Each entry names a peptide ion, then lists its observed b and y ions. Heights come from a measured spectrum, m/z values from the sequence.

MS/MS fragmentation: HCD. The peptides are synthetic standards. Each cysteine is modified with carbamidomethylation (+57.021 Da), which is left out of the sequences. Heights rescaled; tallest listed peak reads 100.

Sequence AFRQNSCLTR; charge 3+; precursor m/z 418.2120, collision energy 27
175.12;38 [y1]
195.13;2 [y3 2+]
219.11;4 [b2]
275.14;13 [y4 2+]
276.17;53 [y2]
318.66;5 [y5 2+]
352.68;26 [b6 2+]
375.21;9 [b3]
389.25;100 [y3]
503.27;15 [b4]
517.76;67 [y8 2+]
549.28;65 [y4]
591.30;57 [y9 2+]
617.32;28 [b5]
636.31;25 [y5]
704.35;13 [b6]
864.38;4 [b7]

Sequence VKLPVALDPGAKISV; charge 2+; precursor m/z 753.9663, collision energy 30
205.12;10 [y2]
228.17;63 [b2]
341.25;65 [b3]
446.30;5 [y4]
467.29;21 [b9 2+]
537.38;6 [b5]
583.84;26 [y12 2+]
608.41;5 [b6]
640.38;16 [y13 2+]
651.91;14 [b13 2+]
671.41;100 [y7]
695.43;5 [b14 2+]
704.43;10 [y14 2+]
786.44;15 [y8]
836.52;33 [b8]
899.52;7 [y9]
970.56;16 [y10]
1061.64;12 [b11]
1166.68;94 [y12]
1279.76;22 [y13]

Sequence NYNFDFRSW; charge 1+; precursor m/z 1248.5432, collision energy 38
205.10;11 [y1]
278.11;66 [b2]
292.13;23 [y2]
392.16;25 [b3]
448.23;5 [y3]
539.22;5 [b4]
595.30;100 [y4]
957.42;10 [b7]

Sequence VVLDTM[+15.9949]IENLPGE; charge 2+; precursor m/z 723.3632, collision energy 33
148.06;4 [y1]
199.14;7 [b2]
205.08;7 [y2]
302.13;100 [y3]
415.22;4 [y4]
528.30;2 [b5]
675.34;6 [b6]
788.42;3 [b7]
917.46;2 [b8]
1031.51;4 [b9]
1144.59;6 [b10]

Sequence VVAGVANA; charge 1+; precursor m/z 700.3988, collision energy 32
199.14;14 [b2]
204.10;12 [y2]
270.18;8 [b3]
275.14;15 [y3]
327.20;100 [b4]
374.20;5 [y4]
426.27;43 [b5]
431.22;9 [y5]
497.31;23 [b6]
502.26;23 [y6]
611.35;7 [b7]

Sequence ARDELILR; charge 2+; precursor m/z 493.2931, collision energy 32
175.12;100 [y1]
228.15;13 [b2]
288.20;14 [y2]
343.17;20 [b3]
401.29;16 [y3]
457.77;6 [y7 2+]
472.22;24 [b4]
514.37;32 [y4]
585.30;50 [b5]
643.41;36 [y5]
698.38;87 [b6]
758.44;81 [y6]
811.47;54 [b7]

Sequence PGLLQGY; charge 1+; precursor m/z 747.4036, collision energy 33
155.08;34 [b2]
182.08;8 [y1]
239.10;2 [y2]
268.17;100 [b3]
367.16;11 [y3]
381.25;31 [b4]
480.25;5 [y4]
509.31;24 [b5]
566.33;3 [b6]